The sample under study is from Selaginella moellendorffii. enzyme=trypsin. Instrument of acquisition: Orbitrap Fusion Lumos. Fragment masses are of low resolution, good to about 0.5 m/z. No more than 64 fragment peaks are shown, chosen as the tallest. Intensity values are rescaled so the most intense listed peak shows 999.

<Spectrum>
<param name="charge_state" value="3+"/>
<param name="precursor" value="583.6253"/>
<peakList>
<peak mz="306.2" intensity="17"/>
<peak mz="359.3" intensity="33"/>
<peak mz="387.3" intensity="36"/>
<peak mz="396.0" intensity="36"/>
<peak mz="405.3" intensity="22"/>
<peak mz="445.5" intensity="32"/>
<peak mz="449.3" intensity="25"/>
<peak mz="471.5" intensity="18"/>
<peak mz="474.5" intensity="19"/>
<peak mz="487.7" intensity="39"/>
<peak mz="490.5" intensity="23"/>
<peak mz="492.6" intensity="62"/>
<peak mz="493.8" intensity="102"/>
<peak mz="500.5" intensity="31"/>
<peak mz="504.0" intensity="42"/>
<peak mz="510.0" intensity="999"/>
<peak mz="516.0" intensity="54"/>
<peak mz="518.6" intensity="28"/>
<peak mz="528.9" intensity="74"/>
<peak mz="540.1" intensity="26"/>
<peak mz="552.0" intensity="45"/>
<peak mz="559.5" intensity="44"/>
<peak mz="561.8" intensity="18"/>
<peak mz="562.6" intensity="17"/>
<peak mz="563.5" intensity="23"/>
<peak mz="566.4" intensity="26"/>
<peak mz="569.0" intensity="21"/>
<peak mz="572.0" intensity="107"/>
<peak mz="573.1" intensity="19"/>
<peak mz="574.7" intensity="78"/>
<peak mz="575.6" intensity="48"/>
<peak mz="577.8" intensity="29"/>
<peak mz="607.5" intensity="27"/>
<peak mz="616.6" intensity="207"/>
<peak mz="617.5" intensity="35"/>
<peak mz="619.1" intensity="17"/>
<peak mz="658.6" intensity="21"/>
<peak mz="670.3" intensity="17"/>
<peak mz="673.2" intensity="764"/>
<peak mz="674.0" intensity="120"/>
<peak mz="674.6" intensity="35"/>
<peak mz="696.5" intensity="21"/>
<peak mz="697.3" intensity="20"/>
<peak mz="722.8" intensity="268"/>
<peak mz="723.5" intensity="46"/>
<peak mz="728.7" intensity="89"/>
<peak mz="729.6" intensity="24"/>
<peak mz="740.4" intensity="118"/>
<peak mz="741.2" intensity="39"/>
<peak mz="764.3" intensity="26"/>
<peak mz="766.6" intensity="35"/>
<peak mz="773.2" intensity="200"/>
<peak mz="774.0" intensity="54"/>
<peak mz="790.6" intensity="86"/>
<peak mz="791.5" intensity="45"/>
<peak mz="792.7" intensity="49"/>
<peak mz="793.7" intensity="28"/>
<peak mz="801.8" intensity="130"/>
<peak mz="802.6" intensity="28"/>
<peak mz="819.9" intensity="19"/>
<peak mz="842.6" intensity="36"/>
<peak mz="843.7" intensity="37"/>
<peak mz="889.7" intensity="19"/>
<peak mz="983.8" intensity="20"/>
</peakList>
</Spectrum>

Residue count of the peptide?
The peptide has 15 residues.

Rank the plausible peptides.
FGTVLENVVFDEHSR - 99%

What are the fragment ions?
y6 = 790.6 | y9 2+ = 552.0 | y10 2+ = 616.6 | y11 2+ = 673.2 | y12 2+ = 722.8 | y14 2+ = 801.8 | b4-H2O = 387.3 | y13-H2O 3+ or y13-NH3 3+ = 510.0 | y13 2+ or y6-NH3 = 773.2 | y6 iso1 = 791.5

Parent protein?
phosphoenolpyruvate carboxykinase (ATP) (SELMODRAFT_142633, D8R0I2), residues 417 to 431; it is shared, with other genes numbering 1.